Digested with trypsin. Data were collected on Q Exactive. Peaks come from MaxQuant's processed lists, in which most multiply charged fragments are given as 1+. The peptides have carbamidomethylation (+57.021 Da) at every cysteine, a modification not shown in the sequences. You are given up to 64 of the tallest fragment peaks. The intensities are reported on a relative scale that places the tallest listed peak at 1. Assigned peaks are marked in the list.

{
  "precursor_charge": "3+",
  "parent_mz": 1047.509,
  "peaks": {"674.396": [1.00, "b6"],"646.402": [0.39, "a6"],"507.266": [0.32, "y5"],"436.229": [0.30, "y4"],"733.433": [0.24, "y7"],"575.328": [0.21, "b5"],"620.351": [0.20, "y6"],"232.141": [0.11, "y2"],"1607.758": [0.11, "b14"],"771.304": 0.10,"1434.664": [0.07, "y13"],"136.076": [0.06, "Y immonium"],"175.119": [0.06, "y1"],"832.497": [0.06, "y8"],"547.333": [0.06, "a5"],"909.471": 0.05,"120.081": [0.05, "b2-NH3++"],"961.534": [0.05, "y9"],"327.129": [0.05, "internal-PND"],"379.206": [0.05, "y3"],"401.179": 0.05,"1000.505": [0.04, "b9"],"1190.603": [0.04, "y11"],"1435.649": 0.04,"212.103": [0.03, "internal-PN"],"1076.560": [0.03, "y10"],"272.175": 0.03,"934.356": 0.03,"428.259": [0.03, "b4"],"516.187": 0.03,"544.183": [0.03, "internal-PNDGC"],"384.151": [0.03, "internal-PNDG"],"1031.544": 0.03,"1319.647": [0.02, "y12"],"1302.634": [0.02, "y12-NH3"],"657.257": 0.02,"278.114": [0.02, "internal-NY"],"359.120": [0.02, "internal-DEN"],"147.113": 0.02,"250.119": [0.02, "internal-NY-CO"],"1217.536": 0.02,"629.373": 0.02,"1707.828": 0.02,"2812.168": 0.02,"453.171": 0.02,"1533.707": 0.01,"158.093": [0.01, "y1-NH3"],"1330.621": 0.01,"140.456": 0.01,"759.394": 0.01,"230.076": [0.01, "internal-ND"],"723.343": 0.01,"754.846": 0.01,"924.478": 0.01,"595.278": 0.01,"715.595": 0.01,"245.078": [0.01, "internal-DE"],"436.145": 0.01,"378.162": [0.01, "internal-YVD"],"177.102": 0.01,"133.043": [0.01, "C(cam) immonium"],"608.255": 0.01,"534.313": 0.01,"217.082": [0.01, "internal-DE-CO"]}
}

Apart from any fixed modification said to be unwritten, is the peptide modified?
No modification to report.

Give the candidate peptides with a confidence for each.
* RVTAFVPNDGCLNYVDENDEVLLAGFGR [confident]

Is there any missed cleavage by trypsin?
Yes, 1; the enzyme did not cut after R1.